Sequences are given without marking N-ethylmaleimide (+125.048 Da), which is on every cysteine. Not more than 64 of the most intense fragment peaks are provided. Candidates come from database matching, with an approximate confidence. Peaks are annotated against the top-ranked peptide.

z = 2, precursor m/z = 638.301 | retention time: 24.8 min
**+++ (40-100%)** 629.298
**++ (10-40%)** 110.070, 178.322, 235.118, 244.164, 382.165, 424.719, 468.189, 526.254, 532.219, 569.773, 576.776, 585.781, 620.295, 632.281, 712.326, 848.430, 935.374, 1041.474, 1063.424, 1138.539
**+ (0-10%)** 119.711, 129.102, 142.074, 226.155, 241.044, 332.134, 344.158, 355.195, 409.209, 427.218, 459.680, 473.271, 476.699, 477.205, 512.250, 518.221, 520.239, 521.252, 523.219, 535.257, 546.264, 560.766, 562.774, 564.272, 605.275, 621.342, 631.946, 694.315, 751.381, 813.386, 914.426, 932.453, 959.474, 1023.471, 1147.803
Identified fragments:
  629.298 precursor-H2O 2+
  712.326 y7
  110.070 Imm-H
  235.118 b2
  585.781 b11 2+
  569.773 y11 2+
  576.776 b11-H2O 2+
  1138.539 y11
  526.254 b10-H2O 2+
  1041.474 y10
  535.257 b10 2+
  512.250 y10-H2O 2+
  914.426 b9-H2O
  521.252 y10 2+
  932.453 b9
  564.272 b5
  560.766 y11-H2O 2+
  546.264 b5-H2O
  332.134 b3-H2O
  518.221 y5
  1023.471 y10-H2O
  813.386 y8
  427.218 int. PDLT
  694.315 y7-H2O
  344.158 y3
Rank 1: HPDLTPPSSHTS
Estimated confidence: confident, 99%
Lower-ranked matches: none close
Chemical formula: C54H82N16O20 | Monoisotopic mass: 1274.5891 Da | Matched intensity: 56% | Cleavages seen: 8 of 11 | From protein: BY PROTMAP: gi|472585803|gb|EMS23345.1| inosine/uridine-preferring nucleoside hydrolase [Rhodosporidium toruloides NP11] gi|647395803|emb|CDR37513.1| RHTO0S02e15830g1_1 [Rhodosporidium toruloides] (FGENESH: predicted gene_5.8, A0A0K3CDE1) | Residues: 126-137 | Taxon: Rhodotorula toruloides | Observed mass: 1274.587 Da | Order not shown by the fragments: D3-L4

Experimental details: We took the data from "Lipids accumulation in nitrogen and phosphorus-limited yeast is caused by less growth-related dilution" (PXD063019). Species listed for the study: Yarrowia lipolytica and Rhodotorula toruloides. The sample: strain: IFO0880; material: cells; method: label-free data-dependent acquisition, Orbitrap Fusion Lumos. Proteins were digested with trypsin. Spectra were acquired by HCD fragmentation.